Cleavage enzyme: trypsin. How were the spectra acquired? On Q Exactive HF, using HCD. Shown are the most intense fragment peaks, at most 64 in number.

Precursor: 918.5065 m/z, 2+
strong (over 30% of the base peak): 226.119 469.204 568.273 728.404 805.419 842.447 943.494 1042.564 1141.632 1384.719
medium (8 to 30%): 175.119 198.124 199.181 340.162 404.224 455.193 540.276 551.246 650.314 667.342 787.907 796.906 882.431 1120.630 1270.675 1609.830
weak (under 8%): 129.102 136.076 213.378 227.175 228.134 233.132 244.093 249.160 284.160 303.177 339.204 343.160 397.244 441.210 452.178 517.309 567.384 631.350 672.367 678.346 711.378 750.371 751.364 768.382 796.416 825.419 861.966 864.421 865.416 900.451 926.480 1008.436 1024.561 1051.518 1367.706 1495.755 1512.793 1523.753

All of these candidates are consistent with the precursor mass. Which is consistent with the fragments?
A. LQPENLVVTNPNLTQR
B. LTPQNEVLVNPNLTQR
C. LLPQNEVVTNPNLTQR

C

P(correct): 99%
Marked peaks: 175.119 y1, 198.124 PQ-28 internal, 199.181 a2, 226.119 PQ internal, 227.175 b2, 228.134 NL internal, 244.093 NE internal, 303.177 y2, 339.204 LPQ internal, 340.162 PQN internal, 343.160 NEV internal, 404.224 y3, 469.204 PQNE internal, 517.309 y4, 568.273 PQNEV internal, 631.350 y5, 667.342 PQNEVV internal, 678.346 b6-17, 711.378 y6-17, 728.404 y6, 796.416 y14-18^2+, 796.906 y14-17^2+, 805.419 y14^2+, 825.419 y7-17, 842.447 y7, 861.966 y15^2+, 943.494 y8, 1024.561 y9-18, 1042.564 y9, 1141.632 y10, 1270.675 y11, 1384.719 y12, 1495.755 y13-17, 1609.830 y14